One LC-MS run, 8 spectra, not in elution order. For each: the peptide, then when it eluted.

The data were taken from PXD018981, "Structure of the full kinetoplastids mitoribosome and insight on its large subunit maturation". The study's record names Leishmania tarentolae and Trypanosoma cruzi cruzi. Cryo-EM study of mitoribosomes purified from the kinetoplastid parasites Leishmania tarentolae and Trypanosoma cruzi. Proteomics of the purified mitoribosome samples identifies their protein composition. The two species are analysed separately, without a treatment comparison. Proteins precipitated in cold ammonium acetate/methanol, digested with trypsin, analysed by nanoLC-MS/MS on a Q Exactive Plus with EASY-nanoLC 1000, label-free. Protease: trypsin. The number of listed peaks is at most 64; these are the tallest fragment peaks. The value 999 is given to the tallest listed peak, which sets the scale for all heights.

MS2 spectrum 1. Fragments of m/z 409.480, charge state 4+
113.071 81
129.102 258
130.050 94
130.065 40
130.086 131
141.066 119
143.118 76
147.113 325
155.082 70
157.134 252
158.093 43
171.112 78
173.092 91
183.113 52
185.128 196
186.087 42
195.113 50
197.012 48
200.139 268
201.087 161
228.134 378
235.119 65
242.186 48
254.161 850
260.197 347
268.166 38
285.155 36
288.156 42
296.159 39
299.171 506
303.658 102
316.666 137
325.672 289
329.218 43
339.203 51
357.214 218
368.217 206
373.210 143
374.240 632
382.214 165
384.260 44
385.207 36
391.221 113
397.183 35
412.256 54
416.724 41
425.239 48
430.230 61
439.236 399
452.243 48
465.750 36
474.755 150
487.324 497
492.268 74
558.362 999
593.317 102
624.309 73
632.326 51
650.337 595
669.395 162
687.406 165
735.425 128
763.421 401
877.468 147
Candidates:
#1 RPHTTGLNAEAINLK - very high, 99%
Explained peaks: 147.113 is y1 | 260.197 is y2 | 374.240 is y3 | 487.324 is y4 | 558.362 is y5 | 687.406 is y6 | 254.161 is b2 | 391.221 is b3 | 492.268 is b4 | 593.317 is b5 | 650.337 is b6 | 325.672 is b6^2 | 763.421 is b7 | 382.214 is b7^2 | 877.468 is b8 | 439.236 is b8^2 | 474.755 is b9^2 | 129.102 is y1-H2O | 130.086 is y1-NH3 | 242.186 is y2-H2O | 357.214 is y3-NH3 | 669.395 is y6-H2O | 373.210 is b3-H2O | 288.156 is b5-H2O^2 | 632.326 is b6-H2O | 316.666 is b6-H2O^2 | 430.230 is b8-H2O^2 | 465.750 is b9-H2O^2 | 735.425 is a7 | 143.118 is internal GL-CO | 157.134 is internal AI-CO | 158.093 is internal NA-CO | 171.112 is internal GL | 173.092 is internal AE-CO | 185.128 is internal AI | 186.087 is internal NA | 200.139 is internal LN-CO | 201.087 is internal AE | 228.134 is internal LN | 235.119 is internal PH | 285.155 is internal GLN | 299.171 is internal LNA | 385.207 is internal AEAI | 397.183 is internal HTTG | 412.256 is internal AINL
Recorded at 66.4 min

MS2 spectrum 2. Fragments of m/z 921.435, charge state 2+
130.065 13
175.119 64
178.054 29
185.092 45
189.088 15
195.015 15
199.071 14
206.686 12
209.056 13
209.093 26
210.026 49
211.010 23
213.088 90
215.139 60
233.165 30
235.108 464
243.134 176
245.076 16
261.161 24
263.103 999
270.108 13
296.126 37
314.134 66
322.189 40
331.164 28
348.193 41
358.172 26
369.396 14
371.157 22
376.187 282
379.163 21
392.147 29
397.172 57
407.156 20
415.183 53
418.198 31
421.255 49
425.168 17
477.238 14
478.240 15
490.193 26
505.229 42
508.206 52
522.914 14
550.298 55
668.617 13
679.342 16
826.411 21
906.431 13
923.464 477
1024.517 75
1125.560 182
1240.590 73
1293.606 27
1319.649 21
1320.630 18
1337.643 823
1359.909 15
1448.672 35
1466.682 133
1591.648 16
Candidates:
#1 DFIEPDTTPFEEVFR - very high, 99%
Explained peaks: 175.119 is y1 | 322.189 is y2 | 421.255 is y3 | 550.298 is y4 | 679.342 is y5 | 826.411 is y6 | 923.464 is y7 | 1024.517 is y8 | 1125.560 is y9 | 1240.590 is y10 | 1337.643 is y11 | 1466.682 is y12 | 263.103 is b2 | 376.187 is b3 | 505.229 is b4 | 906.431 is y7-NH3 | 1448.672 is y12-H2O | 235.108 is a2 | 348.193 is a3 | 477.238 is a4 | 185.092 is internal PD-CO | 213.088 is internal PD | 215.139 is internal IE-CO | 233.165 is internal FI-CO | 243.134 is internal IE | 261.161 is internal FI | 296.126 is internal PDT-H2O | 314.134 is internal PDT | 415.183 is internal PDTT
Recorded at 138.0 min

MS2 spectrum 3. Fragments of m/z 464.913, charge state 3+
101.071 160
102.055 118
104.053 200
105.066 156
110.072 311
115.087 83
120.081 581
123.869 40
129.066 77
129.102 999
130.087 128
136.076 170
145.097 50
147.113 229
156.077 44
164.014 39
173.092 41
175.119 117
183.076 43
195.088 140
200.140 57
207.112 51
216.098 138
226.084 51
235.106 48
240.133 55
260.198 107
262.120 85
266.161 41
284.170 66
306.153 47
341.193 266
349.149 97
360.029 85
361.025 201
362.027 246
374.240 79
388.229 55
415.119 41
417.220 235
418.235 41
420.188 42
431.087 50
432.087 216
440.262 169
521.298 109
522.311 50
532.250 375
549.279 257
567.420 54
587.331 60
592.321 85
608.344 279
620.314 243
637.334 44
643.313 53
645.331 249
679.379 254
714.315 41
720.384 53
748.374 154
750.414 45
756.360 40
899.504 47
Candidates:
#1 SQKGQNAASFNIK - very high, 99%
Explained peaks: 147.113 is y1 | 260.198 is y2 | 374.240 is y3 | 521.298 is y4 | 608.344 is y5 | 679.379 is y6 | 750.414 is y7 | 216.098 is b2 | 643.313 is b6 | 129.102 is y1-H2O | 130.087 is y1-NH3 | 349.149 is internal SFN | 420.188 is internal ASFN | 101.071 is immonium Q | 120.081 is immonium F
Recorded at 42.9 min

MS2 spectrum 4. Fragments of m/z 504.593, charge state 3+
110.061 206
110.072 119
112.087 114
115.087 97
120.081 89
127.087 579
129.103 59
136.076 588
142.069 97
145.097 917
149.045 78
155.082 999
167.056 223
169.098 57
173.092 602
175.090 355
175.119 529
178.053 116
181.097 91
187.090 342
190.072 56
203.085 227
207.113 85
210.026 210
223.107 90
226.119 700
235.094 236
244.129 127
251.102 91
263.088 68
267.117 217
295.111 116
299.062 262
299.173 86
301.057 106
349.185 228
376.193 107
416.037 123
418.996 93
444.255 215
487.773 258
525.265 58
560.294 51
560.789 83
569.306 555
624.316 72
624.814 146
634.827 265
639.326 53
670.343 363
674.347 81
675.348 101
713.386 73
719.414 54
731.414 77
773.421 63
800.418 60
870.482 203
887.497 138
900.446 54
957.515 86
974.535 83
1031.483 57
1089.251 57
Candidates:
#1 ATAMYSPASTSLRR - very high, 99%
Explained peaks: 175.119 is y1 | 719.414 is y6 | 887.497 is y8 | 444.255 is y8^2 | 974.535 is y9 | 487.773 is y9^2 | 569.306 is y10^2 | 634.827 is y11^2 | 670.343 is y12^2 | 173.092 is b2 | 244.129 is b3 | 773.421 is y7-NH3 | 870.482 is y8-NH3 | 957.515 is y9-NH3 | 560.294 is y10-H2O^2 | 560.789 is y10-NH3^2 | 155.082 is b2-H2O | 226.119 is b3-H2O | 145.097 is a2 | 169.098 is internal PA | 175.090 is internal AM-CO | 203.085 is internal AM | 223.107 is internal YS-CO | 251.102 is internal YS | 267.117 is internal MY-CO | 295.111 is internal MY | 112.087 is immonium R-NH3 | 136.076 is immonium Y
Recorded at 61.5 min

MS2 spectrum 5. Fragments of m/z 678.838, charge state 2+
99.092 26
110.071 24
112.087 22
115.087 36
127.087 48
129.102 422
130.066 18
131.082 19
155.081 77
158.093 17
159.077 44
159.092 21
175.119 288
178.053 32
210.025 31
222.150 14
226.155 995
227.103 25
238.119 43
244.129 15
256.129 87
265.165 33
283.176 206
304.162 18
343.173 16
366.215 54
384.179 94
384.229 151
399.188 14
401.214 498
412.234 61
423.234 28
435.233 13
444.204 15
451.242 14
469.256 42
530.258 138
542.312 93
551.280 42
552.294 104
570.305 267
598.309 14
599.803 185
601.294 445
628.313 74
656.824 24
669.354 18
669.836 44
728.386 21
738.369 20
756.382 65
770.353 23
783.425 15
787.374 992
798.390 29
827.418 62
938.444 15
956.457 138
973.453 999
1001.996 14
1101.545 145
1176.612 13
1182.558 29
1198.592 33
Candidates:
#1 TGPKWWAEPER - very high, 99%
Explained peaks: 175.119 is y1 | 304.162 is y2 | 401.214 is y3 | 530.258 is y4 | 601.294 is y5 | 787.374 is y6 | 973.453 is y7 | 1101.545 is y8 | 551.280 is y8^2 | 1198.592 is y9 | 599.803 is y9^2 | 628.313 is y10^2 | 159.077 is b2 | 256.129 is b3 | 384.229 is b4 | 570.305 is b5 | 756.382 is b6 | 827.418 is b7 | 956.457 is b8 | 1182.558 is b10 | 158.093 is y1-NH3 | 770.353 is y6-NH3 | 238.119 is b3-H2O | 366.215 is b4-H2O | 552.294 is b5-H2O | 738.369 is b6-H2O | 938.444 is b8-H2O | 131.082 is a2 | 542.312 is a5 | 728.386 is a6 | 669.836 is prec-H2O^2 | 127.087 is internal GP-CO | 155.081 is internal GP | 226.155 is internal PK | 227.103 is internal EP | 283.176 is internal GPK | 412.234 is internal PKW | 444.204 is internal WWA | 469.256 is internal GPKW | 669.354 is internal PKWWA | 798.390 is internal PKWWAE | 112.087 is immonium R-NH3 | 159.092 is immonium W
Recorded at 82.0 min

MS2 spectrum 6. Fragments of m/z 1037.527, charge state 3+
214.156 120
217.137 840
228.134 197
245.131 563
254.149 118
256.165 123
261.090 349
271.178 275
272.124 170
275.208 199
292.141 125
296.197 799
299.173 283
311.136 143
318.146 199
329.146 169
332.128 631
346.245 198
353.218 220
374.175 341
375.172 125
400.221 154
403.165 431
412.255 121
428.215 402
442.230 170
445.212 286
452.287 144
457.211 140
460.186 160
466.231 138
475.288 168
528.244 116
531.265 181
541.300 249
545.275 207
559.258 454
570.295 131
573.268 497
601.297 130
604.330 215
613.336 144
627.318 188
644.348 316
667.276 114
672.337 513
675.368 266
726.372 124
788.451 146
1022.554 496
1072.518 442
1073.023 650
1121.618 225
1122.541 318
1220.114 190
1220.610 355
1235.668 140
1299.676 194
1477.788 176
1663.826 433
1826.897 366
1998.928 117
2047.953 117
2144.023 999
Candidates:
#1 IMEAAGVPVVPGYYGENQNVSFLAEEAKK - very high, 99%
Explained peaks: 275.208 is y2 | 346.245 is y3 | 475.288 is y4 | 604.330 is y5 | 675.368 is y6 | 788.451 is y7 | 1022.554 is y9 | 1235.668 is y11 | 1663.826 is y15 | 1826.897 is y16 | 2144.023 is y19 | 1072.518 is y19^2 | 1220.114 is y22^2 | 245.131 is b2 | 374.175 is b3 | 445.212 is b4 | 573.268 is b6 | 672.337 is b7 | 217.137 is a2 | 545.275 is a6 | 644.348 is a7 | 228.134 is internal AGV | 254.149 is internal GVP | 261.090 is internal ME | 272.124 is internal EAA | 296.197 is internal VPV | 299.173 is internal AAGV | 318.146 is internal PGY | 329.146 is internal EAAG | 332.128 is internal MEA | 353.218 is internal GVPV | 403.165 is internal MEAA | 613.336 is internal PVVPGY | 667.276 is internal PGYYGE | 1073.023 is y19^2 isotope | 1220.610 is y22^2 isotope
Recorded at 130.5 min

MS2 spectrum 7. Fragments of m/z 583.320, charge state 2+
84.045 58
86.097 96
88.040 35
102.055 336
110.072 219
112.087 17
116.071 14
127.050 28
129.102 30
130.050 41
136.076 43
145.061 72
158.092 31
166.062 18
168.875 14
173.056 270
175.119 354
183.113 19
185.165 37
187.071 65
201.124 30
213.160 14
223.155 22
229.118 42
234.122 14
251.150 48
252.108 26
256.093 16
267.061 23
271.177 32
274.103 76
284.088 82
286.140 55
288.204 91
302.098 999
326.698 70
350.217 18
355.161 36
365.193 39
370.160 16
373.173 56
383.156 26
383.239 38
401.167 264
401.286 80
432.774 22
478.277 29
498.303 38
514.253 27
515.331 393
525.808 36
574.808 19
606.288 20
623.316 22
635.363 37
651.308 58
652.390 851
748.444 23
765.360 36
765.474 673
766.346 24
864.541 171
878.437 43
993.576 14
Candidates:
#1 DGEVLHNILR - very high, 99%
Explained peaks: 175.119 is y1 | 288.204 is y2 | 401.286 is y3 | 515.331 is y4 | 652.390 is y5 | 326.698 is y5^2 | 765.474 is y6 | 383.239 is y6^2 | 864.541 is y7 | 432.774 is y7^2 | 993.576 is y8 | 525.808 is y9^2 | 173.056 is b2 | 302.098 is b3 | 401.167 is b4 | 514.253 is b5 | 651.308 is b6 | 765.360 is b7 | 878.437 is b8 | 158.092 is y1-NH3 | 271.177 is y2-NH3 | 498.303 is y4-NH3 | 635.363 is y5-NH3 | 748.444 is y6-NH3 | 284.088 is b3-H2O | 383.156 is b4-H2O | 88.040 is a1 | 145.061 is a2 | 274.103 is a3 | 373.173 is a4 | 623.316 is a6 | 574.808 is prec-NH3^2 | 185.165 is internal VL-CO | 187.071 is internal GE | 201.124 is internal EV-CO | 213.160 is internal VL | 223.155 is internal LH-CO | 229.118 is internal EV | 251.150 is internal LH | 252.108 is internal HN | 286.140 is internal GEV | 350.217 is internal VLH | 365.193 is internal LHN | 478.277 is internal LHNI | 84.045 is immonium E-H2O | 86.097 is immonium L/I | 102.055 is immonium E | 110.072 is immonium H | 112.087 is immonium R-NH3
Recorded at 85.4 min

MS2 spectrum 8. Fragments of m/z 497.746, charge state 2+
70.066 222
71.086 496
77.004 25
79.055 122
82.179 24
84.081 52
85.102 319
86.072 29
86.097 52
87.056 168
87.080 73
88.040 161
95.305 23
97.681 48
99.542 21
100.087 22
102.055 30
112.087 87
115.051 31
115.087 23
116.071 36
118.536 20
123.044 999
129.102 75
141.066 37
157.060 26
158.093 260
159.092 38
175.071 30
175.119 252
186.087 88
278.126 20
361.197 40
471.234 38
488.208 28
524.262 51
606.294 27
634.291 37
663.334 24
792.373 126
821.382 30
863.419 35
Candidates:
#1 NAERYWR - very high, 98%
Explained peaks: 175.119 is y1 | 361.197 is y2 | 524.262 is y3 | 186.087 is b2 | 471.234 is b4 | 634.291 is b5 | 663.334 is y4-NH3 | 792.373 is y5-NH3 | 863.419 is y6-NH3 | 87.056 is a1 | 158.093 is a2 | 102.055 is immonium E | 112.087 is immonium R-NH3 | 159.092 is immonium W
Recorded at 44.3 min